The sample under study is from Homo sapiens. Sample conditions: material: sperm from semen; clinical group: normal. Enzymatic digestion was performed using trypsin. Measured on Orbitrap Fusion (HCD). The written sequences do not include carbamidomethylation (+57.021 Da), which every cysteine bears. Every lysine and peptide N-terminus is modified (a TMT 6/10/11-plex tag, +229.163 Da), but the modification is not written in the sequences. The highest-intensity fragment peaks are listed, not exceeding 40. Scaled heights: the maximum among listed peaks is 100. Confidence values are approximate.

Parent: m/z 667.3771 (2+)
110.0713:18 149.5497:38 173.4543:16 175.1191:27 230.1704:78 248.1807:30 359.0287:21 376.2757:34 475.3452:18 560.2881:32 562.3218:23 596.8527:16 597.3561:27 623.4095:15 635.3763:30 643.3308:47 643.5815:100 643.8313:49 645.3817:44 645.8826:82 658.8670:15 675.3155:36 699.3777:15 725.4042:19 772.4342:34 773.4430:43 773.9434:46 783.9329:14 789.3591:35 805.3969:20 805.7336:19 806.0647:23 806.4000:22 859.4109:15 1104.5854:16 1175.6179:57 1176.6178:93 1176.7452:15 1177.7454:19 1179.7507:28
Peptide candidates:
1. GFQHCVK (0.98)
Chemical formula: C54[13C]8H98N14[15N]2O14S
Theoretical neutral mass: 1332.7378 Da
Precursor mass error: +1.4 ppm
Matched intensity: 21%
Cleavages seen: 4 of 6
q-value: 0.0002
Observed mass: 1332.740 Da
Peak assignments: Imm-H = 110.0713, whole tag = 230.1704, y1 = 376.2757, y2 = 475.3452, b3 = 562.3218, y3 = 635.3763, p-NH3++ = 658.8670, b4 = 699.3777, y4 = 772.4342, b5 = 859.4109